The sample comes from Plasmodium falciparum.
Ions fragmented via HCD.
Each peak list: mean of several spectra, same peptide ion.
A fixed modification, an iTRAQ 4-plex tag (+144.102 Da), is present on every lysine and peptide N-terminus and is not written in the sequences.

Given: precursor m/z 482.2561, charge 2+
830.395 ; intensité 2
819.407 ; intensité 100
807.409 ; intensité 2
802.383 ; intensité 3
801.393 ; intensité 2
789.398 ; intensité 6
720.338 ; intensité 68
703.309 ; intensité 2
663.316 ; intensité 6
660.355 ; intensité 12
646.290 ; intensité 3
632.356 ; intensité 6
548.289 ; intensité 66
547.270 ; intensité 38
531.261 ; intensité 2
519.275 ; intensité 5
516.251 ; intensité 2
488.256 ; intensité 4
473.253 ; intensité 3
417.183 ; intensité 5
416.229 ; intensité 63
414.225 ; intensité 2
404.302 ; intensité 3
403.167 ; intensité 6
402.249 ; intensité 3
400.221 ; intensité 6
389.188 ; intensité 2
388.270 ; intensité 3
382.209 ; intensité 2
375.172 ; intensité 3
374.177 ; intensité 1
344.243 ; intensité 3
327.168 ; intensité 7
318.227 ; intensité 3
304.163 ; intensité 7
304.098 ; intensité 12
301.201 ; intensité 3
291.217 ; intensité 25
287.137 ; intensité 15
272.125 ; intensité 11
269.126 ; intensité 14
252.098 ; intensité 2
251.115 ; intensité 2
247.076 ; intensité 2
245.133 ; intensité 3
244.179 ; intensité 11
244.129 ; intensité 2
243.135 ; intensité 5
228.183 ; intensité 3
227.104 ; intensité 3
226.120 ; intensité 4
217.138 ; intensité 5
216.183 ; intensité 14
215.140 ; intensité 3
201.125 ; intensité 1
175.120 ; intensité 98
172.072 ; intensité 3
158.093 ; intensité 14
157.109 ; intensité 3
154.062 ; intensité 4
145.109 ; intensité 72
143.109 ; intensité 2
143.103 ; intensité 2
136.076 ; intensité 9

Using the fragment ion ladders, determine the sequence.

Converting the precursor at m/z 482.2561 (2+) to neutral mass gives 962.498 Da.

Stepping through the y ions from the C-terminus, beginning from water plus a proton (19.018):
y1 175.120: +156.102 = R
y2 304.163: +129.043 = E
y4 548.289: +244.126 = a gap, perhaps F + P, or L/I + M
y5 663.316: +115.027 = D
y6 720.338: +57.022 = G
What remains between the final y ion and the whole peptide (MH+)? 243.17 = V with the terminal +144.10

b ladder as read from the N-terminus, with a proton (1.007) as the base:
b1 244.179: +243.172 = V with the terminal +144.10
b2 301.201: +57.022 = G
b3 416.229: +115.028 = D
b4 547.270: +131.041 = M
b5 660.355: +113.085 = L/I
b6 789.398: +129.043 = E
Interval from the last b ion to the full peptide (MH+ less H2O): 156.10 = R

This spectrum was matched to VGDMIER, which has a computed mass of 962.498 Da. The steps do not tell L from I, so the letters chosen there are not shown by the ladders.

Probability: 0.99
Fragment annotation: 145.11 intact tag; 157.11 y1-H2O; 158.09 y1-NH3; 175.12 y1; 215.14 internal IE-CO; 216.18 a1; 217.14 internal MI-CO; 243.14 internal IE; 244.18 b1; 245.13 internal MI; 247.08 internal DM; 287.14 y2-NH3; 301.20 b2; 304.10 internal GDM; 304.16 y2; 374.18 internal MIE; 400.22 y3-NH3; 416.23 b3; 417.18 internal GDMI; 473.25 prec-H2O++; 519.28 a4; 531.26 y4-NH3; 547.27 b4; 548.29 y4; 632.36 a5; 646.29 y5-NH3; 660.36 b5; 663.32 y5; 703.31 y6-NH3; 720.34 y6; 789.40 b6